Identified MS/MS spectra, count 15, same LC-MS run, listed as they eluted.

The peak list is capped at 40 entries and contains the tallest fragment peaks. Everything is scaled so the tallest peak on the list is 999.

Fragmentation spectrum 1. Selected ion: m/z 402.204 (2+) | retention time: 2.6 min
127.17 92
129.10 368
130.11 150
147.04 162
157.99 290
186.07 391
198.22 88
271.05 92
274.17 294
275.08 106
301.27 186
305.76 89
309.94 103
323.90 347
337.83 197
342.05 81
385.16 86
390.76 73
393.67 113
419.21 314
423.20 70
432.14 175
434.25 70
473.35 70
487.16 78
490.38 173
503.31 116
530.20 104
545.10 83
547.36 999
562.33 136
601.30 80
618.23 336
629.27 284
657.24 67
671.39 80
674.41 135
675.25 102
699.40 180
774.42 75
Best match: QGAGATNGK
ID confidence: almost certain
Other contenders: none
Matched intensity: 54%
Order not fixed by the main ion series: Q1-G2, T6-G8
Labelled peaks: y1-H2O = 129.10 | y1 = 147.04 | a2 = 157.99 | b2 = 186.07 | y6 2+ = 274.17 | y7 2+ = 309.94 | b5 = 385.16 | y4 = 419.21 | y5-NH3 = 473.35 | y5 = 490.38 | y6-NH3 = 530.20 | y6 = 547.36 | y7-NH3 = 601.30 | y7 = 618.23

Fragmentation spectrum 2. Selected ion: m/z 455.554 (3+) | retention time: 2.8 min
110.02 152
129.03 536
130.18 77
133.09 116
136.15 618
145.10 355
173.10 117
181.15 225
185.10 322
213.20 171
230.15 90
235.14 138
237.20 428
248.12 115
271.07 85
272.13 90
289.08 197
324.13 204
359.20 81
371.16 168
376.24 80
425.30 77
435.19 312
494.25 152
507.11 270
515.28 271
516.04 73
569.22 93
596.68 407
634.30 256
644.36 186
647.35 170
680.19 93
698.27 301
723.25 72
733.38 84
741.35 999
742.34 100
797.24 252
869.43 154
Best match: ATYC(cam)KPHMQTK
ID confidence: almost certain
Other contenders: none
Matched intensity: 60%
Order not fixed by the main ion series: T10-K11
Labelled peaks: imm. H = 110.02 | y1-H2O = 129.03 | imm. Y = 136.15 | a2 = 145.10 | b2 = 173.10 | y2-H2O = 230.15 | y2 = 248.12 | y3-NH3 = 359.20 | y6 2+ = 371.16 | y3 = 376.24 | y7 2+ = 435.19 | y4 = 507.11 | y8 2+ = 515.28 | y9 2+ = 596.68 | y5 = 644.36 | y10 2+ = 647.35 | y6-H2O = 723.25 | y6 = 741.35 | y6 M+1 = 742.34 | y7 = 869.43

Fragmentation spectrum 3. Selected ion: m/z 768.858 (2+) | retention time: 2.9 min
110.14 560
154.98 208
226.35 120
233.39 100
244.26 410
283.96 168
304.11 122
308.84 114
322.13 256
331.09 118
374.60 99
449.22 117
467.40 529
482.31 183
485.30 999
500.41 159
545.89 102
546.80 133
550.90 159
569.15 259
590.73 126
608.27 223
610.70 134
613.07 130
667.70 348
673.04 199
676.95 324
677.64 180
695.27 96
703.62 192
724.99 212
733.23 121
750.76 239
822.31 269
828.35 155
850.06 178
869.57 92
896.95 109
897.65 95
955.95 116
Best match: LAHC(cam)SVC(cam)SHPGSPK
ID confidence: almost certain
Other contenders: none
Matched intensity: 44%
Order not fixed by the main ion series: L1-A2, S8-H9, P10-G11, P13-K14
Labelled peaks: imm. H = 110.14 | y2 = 244.26 | b3-H2O = 304.11 | b3 = 322.13 | y3 = 331.09 | b4 = 482.31 | y5 = 485.30 | b5 = 569.15 | y11 2+ = 608.27 | y12 2+ = 676.95 | b7 = 828.35 | y8 = 869.57

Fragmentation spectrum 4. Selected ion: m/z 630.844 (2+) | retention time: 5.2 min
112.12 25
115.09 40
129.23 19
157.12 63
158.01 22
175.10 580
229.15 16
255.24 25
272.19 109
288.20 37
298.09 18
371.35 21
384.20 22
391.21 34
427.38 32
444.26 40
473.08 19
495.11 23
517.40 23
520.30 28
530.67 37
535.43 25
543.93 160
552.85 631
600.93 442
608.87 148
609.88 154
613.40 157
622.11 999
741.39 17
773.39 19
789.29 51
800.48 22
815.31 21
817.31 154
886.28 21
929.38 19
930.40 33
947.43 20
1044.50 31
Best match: RDFTPAELRR
ID confidence: almost certain
Other contenders: none
Matched intensity: 68%
Order not fixed by the main ion series: F3-T4, P5-E7
Labelled peaks: y1-H2O = 157.12 | y1 = 175.10 | b2 = 272.19 | y6 2+ = 371.35 | a3 = 391.21 | y3-NH3 = 427.38 | y3 = 444.26 | b4 = 520.30 | b9 2+ or y9-H2O 2+ = 543.93 | y9 2+ = 552.85 | prec-H2O 2+ = 622.11 | y6 = 741.39 | a7 = 789.29 | b7-NH3 = 800.48 | b7 = 817.31 | b8 = 930.40

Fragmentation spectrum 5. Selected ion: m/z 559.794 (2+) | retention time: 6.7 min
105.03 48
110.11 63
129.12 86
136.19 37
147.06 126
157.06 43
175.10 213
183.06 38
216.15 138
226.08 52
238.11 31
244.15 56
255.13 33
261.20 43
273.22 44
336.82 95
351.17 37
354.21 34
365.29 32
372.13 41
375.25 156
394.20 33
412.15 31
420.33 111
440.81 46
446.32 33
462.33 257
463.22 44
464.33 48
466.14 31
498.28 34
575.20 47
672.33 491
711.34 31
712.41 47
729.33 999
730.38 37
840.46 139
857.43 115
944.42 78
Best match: SSSQGPLSSIR
ID confidence: almost certain
Other contenders: none
Matched intensity: 73%
Order not fixed by the main ion series: P6-L7, S9-R11
Labelled peaks: a2 = 147.06 | y1 or b2 = 175.10 | b3-H2O = 244.15 | y6 2+ = 336.82 | y7 2+ = 365.29 | b4-H2O = 372.13 | y3 = 375.25 | y8-H2O 2+ = 420.33 | y4 = 462.33 | y4 M+1 = 463.22 | y6 = 672.33 | y7-H2O = 711.34 | y7-NH3 = 712.41 | y7 = 729.33 | y7 M+1 = 730.38 | y8-NH3 = 840.46 | y8 = 857.43

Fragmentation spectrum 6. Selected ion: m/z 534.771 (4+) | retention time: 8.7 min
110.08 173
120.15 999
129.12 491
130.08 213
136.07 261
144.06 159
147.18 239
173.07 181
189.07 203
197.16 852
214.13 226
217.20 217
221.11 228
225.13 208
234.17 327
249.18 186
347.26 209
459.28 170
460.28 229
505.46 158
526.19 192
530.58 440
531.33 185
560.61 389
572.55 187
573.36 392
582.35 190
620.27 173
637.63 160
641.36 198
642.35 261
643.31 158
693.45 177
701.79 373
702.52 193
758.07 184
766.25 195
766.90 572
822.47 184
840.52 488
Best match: QLDTFEEEHGKYQALLSK
ID confidence: almost certain
Other contenders: none
Matched intensity: 53%
Order not fixed by the main ion series: Q1-T4, E8-K11, Y12-Q13
Labelled peaks: imm. H = 110.08 | imm. F = 120.15 | y1-H2O = 129.12 | imm. Y = 136.07 | y1 = 147.18 | a2 = 214.13 | y2-NH3 = 217.20 | b2-NH3 = 225.13 | y2 = 234.17 | y3 = 347.26 | y4 = 460.28 | prec-H2O 4+ = 530.58 | y5 = 531.33 | y14 3+ = 560.61 | y11 2+ = 637.63 | y6-H2O = 641.36 | y6-NH3 = 642.35 | y12 2+ = 701.79 | y13 2+ = 766.25 | y7 = 822.47

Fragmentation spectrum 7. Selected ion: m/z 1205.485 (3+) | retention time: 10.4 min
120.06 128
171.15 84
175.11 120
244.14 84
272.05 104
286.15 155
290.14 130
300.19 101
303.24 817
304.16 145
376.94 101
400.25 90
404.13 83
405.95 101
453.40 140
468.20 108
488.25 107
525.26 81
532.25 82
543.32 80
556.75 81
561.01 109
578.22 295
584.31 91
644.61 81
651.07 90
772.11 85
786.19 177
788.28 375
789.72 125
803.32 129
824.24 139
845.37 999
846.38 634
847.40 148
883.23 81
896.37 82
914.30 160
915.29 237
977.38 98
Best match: VC(cam)AHGTC(cam)QPSSQAGFTC(cam)EC(cam)QEGWMGPLC(cam)DQR
ID confidence: highly likely
Other contenders: none
Matched intensity: 57%
Order not fixed by the main ion series: V1-H4, T6-Q8, P9-M24, P26-L27, C28-D29
Labelled peaks: imm. F = 120.06 | y1 = 175.11 | y2-NH3 = 286.15 | y2 = 303.24 | y3-H2O = 400.25 | b4 = 468.20 | b5 = 525.26 | y4 = 578.22 | y6 = 788.28 | y7 = 845.37 | y7 M+1 = 846.38 | b8-H2O = 896.37 | b8 = 914.30

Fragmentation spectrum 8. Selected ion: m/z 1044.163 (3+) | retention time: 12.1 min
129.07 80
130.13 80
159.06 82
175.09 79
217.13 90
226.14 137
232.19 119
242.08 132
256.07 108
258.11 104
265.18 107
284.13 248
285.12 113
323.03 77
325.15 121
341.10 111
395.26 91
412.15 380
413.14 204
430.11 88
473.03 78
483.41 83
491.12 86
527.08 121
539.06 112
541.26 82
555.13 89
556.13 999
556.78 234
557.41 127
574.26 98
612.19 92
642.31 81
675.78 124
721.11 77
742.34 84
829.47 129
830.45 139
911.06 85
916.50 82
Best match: EYSETEKEAPWQIQETAPPSSWPQVGR
ID confidence: highly likely
Other contenders: none
Matched intensity: 35%
Order not fixed by the main ion series: E1-W11, Q12-P19, W22-V25
Labelled peaks: imm. W = 159.06 | y1 = 175.09 | y2 = 232.19 | a2 = 265.18 | b4-H2O = 491.12 | y5 or y10 2+ = 556.13 | b11 2+ = 675.78 | b6-H2O = 721.11 | y6 = 742.34 | y7 = 829.47 | y8 = 916.50

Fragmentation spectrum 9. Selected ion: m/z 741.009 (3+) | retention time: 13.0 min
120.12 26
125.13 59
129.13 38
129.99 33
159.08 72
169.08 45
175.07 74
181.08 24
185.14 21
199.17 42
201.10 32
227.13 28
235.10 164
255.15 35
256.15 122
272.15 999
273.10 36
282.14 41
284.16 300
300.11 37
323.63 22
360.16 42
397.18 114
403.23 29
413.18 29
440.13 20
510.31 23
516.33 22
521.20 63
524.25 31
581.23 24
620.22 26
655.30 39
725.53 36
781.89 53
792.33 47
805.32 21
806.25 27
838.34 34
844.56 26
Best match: DFPWILADEQDVHMHDPR
ID confidence: almost certain
Other contenders: none
Matched intensity: 60%
Order not fixed by the main ion series: D1-P3, A7-V12, H15-D16
Labelled peaks: imm. F = 120.12 | imm. W = 159.08 | y1 = 175.07 | a2 = 235.10 | y2-NH3 = 255.15 | y2 = 272.15 | b3 = 360.16 | y6 2+ = 397.18 | y4 = 524.25 | y5 = 655.30 | y12 2+ = 725.53 | y13 2+ = 781.89 | y6 = 792.33 | y14 2+ = 838.34

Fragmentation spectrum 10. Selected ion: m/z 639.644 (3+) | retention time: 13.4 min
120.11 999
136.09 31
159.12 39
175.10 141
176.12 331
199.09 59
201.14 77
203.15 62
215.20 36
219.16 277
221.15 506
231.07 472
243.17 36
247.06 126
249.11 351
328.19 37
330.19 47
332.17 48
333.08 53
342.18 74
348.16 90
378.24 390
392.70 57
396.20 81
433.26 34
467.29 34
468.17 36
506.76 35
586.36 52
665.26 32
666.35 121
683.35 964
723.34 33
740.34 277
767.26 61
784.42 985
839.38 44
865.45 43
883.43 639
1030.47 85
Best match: DDEIIEYQQMLHNLR
ID confidence: highly likely
Other contenders: none
Matched intensity: 14%
Order not fixed by the main ion series: E3-I5, E6-L14
Labelled peaks: imm. Y = 136.09 | y1 = 175.10 | a2 = 203.15 | b2 = 231.07 | a3 = 332.17 | b3-H2O = 342.18 | y9-NH3 3+ = 396.20 | b5 = 586.36 | y10 2+ = 666.35

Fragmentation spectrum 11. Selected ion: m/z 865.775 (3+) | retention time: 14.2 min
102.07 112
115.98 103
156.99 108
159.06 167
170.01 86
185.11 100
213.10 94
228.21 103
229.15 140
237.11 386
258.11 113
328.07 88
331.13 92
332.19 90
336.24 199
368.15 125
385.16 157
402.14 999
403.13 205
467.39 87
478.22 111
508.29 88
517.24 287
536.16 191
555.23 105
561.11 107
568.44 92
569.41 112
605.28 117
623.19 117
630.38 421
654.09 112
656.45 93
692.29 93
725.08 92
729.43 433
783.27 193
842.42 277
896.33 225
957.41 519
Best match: VHVAESC(cam)LEETGGLGVDIVLDAGVR
ID confidence: almost certain
Other contenders: none
Matched intensity: 66%
Order not fixed by the main ion series: V1-H2, A4-E5, E9-V16, G23-R25
Labelled peaks: y1-H2O = 156.99 | b2 = 237.11 | y3 = 331.13 | b3 = 336.24 | y4-NH3 = 385.16 | y4 = 402.14 | y4 M+1 = 403.13 | y5 = 517.24 | b5 = 536.16 | b6 = 623.19 | y6 = 630.38 | y7 = 729.43 | b7 = 783.27 | y8 = 842.42 | b8 = 896.33 | y9 = 957.41

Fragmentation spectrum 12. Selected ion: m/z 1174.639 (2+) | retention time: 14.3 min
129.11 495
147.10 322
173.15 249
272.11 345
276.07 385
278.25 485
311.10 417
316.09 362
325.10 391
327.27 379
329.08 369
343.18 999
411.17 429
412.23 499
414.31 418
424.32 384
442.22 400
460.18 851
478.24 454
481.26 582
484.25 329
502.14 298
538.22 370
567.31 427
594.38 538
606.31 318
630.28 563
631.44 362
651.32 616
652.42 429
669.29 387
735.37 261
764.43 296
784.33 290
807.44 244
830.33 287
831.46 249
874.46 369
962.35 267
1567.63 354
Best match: ATIGVGLGLPSFKPGFAEQSLMK
ID confidence: highly likely
Other contenders: none
Matched intensity: 47%
Order not fixed by the main ion series: A1-T2, I3-G4, G6-G8, P10-A17, S20-L21
Labelled peaks: y1-H2O = 129.11 | y1 = 147.10 | b2 = 173.15 | y2 = 278.25 | b4-H2O = 325.10 | b4 = 343.18 | b5-H2O = 424.32 | b5 = 442.22 | y4 = 478.24 | b6-H2O = 481.26 | b7-H2O = 594.38 | y5 = 606.31 | b8-H2O = 651.32 | b8 = 669.29 | y6 = 735.37 | b9-H2O = 764.43 | y14 2+ = 784.33 | b17 2+ = 807.44

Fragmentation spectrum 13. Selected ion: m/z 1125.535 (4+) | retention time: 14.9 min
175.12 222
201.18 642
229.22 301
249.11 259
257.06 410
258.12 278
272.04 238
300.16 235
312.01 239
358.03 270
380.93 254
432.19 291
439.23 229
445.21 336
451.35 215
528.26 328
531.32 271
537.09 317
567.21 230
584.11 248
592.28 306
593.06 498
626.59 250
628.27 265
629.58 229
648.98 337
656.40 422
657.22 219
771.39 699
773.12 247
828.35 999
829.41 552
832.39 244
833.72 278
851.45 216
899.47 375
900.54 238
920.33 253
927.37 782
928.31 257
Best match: RELGSIDGVQQISLEDALSSQEVEVAYIC(cam)SESSSHEDYIR
ID confidence: highly likely
Other contenders: none
Matched intensity: 47%
Order not fixed by the main ion series: R1-S5, S13-S34, H35-D37, Y38-I39
Labelled peaks: y1 = 175.12 | b5 2+ = 272.04 | b4-NH3 = 439.23 | y3 = 451.35 | b10 2+ = 528.26 | b11 2+ = 592.28 | a6 = 628.27 | b12 2+ = 648.98 | b6 = 656.40 | b6 M+1 = 657.22 | b7 = 771.39 | b8 = 828.35 | b8 M+1 = 829.41 | y6 = 832.39 | b9 = 927.37 | b9 M+1 = 928.31

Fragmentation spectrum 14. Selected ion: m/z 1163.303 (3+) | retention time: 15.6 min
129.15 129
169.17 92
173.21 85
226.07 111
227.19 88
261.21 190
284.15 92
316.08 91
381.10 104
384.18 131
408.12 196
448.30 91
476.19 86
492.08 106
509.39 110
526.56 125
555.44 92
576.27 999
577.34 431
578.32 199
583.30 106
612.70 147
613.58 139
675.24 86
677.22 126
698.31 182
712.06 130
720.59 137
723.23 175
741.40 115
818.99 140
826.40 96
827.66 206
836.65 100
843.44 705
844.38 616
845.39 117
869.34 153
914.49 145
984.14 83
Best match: KPLVASTTALSATESLTLLSTSAGTATAPGLPAFNK
ID confidence: highly likely
Other contenders: none
Matched intensity: 48%
Order not fixed by the main ion series: K1-P2, L3-A5, S6-A9, L10-T17, L18-T27, P29-L31, P32-A33, N35-K36
Labelled peaks: y1-H2O = 129.15 | b2 = 226.07 | y2 = 261.21 | y3 = 408.12 | b5 = 509.39 | y5 = 576.27 | y5 M+1 = 577.34 | y8-NH3 = 826.40 | b17 2+ = 836.65 | y8 = 843.44 | b9 = 869.34 | y9 = 914.49 | b20-H2O 2+ = 984.14

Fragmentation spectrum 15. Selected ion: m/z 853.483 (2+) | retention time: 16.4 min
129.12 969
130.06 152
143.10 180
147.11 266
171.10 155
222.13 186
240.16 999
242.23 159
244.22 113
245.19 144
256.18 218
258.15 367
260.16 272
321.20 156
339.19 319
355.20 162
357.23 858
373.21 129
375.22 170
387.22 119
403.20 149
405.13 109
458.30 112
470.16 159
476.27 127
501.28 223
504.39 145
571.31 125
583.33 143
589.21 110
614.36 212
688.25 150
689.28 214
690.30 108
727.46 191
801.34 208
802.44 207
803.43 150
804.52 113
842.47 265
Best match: EKVFTMQDLLQLIK
ID confidence: almost certain
Other contenders: none
Matched intensity: 59%
Order not fixed by the main ion series: E1-K2, T5-Q7
Labelled peaks: y1-H2O = 129.12 | y1 = 147.11 | b2-H2O = 240.16 | b2 = 258.15 | y2 = 260.16 | b3-H2O = 339.19 | y3-H2O = 355.20 | b3 = 357.23 | y3 = 373.21 | a4 = 476.27 | y4 = 501.28 | b4 = 504.39 | y5 = 614.36 | y6 = 727.46 | y7 = 842.47

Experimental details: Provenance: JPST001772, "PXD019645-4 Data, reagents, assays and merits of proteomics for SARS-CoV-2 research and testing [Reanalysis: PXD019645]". Peptides were generated by digestion with trypsin. Instrument used: Orbitrap Fusion Lumos. Low-resolution MS/MS; allow 0.5 m/z on fragment masses.